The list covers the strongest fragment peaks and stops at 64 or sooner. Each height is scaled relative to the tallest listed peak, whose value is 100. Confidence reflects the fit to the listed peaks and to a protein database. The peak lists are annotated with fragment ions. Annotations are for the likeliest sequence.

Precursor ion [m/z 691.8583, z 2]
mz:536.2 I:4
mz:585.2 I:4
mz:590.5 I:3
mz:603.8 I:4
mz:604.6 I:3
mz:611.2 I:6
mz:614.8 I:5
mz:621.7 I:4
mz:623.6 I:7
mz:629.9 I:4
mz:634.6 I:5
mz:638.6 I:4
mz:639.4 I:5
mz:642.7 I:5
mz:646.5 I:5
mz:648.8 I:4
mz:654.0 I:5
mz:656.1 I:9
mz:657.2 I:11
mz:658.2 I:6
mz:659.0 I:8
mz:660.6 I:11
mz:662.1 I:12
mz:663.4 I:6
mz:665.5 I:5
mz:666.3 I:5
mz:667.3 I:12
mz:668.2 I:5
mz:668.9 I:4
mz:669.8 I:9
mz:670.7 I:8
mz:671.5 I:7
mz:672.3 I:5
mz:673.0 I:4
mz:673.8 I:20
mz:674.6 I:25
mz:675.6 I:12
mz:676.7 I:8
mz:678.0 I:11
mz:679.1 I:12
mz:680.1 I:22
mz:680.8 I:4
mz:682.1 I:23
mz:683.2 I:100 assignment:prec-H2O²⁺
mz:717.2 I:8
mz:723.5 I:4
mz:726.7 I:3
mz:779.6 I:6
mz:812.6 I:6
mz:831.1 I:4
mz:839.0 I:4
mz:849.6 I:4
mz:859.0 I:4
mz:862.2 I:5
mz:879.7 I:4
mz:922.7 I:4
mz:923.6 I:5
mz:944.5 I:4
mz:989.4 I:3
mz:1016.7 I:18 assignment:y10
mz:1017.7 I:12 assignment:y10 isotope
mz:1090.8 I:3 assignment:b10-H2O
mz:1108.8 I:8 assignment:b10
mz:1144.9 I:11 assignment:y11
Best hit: HTKPEEMAAIAGK
P(correct): 0.90
Modified residues: none
Elemental formula: C59H99N17O19S
Precursor error: -0.2 ppm
Explained intensity: 27%
Cleavages seen: 3 of 12
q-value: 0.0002

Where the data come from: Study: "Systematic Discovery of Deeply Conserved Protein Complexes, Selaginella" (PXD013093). Organism(s): Selaginella moellendorffii. The sample: run type: fraction series; material: green tissue; extract: native protein extract, size exclusion chromatography; fraction: SEC fraction 04. Protein cleavage by trypsin. The mass spectrometer was Orbitrap Fusion Lumos. The fragment scans are low resolution (about ±0.5 m/z).